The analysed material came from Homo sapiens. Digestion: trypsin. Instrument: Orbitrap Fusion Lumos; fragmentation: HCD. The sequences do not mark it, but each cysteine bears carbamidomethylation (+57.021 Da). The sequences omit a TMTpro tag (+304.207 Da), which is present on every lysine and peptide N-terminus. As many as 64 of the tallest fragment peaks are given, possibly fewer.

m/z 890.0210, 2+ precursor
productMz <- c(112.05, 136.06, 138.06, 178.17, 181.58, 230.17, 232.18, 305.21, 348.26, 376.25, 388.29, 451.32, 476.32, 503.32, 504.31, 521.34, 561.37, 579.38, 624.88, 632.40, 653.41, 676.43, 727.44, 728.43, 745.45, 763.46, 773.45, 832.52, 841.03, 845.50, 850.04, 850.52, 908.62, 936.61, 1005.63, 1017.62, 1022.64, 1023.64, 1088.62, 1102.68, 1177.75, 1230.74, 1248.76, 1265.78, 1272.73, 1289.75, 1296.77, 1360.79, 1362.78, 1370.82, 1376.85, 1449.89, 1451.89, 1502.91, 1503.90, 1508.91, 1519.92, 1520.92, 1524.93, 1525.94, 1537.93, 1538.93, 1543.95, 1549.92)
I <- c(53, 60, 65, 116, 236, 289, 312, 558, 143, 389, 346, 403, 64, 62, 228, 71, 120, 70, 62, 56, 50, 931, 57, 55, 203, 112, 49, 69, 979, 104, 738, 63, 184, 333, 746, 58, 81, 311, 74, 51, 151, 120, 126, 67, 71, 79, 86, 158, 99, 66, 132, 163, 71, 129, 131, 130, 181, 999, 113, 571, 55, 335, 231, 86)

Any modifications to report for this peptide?
Yep: phosphorylation on S4.

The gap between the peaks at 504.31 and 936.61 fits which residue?
The gap comes to 432.30. The residue that fits is lysine (K) with a TMTpro tag, residue mass 432.30.

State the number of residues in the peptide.
7 residues long.

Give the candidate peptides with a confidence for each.
* AQKS(ph)PQK (prob. 0.99)

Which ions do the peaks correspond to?
451.32 -> y1; 579.38 -> y2; 676.43 -> y3; 376.25 -> b1; 504.31 -> b2; 936.61 -> b3; 561.37 -> y2-18; 745.45 -> y4-98; 1177.75 -> y5-98; 653.41 -> y6-98^2; 1005.63 -> b4-98; 503.32 -> b4-98^2; 1102.68 -> b5-98; 1230.74 -> b6-98; 348.26 -> a1; 476.32 -> a2; 908.62 -> a3; 841.03 -> p-98^2; 305.21 -> cleaved tag

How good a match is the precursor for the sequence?
m/z (calc) = 890.0209; error = +0.1 ppm.

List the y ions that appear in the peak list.
y1, y2 and y3.

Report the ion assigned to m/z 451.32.
m/z 451.32 is due to y1, that is, the last residue (K), charge 1+.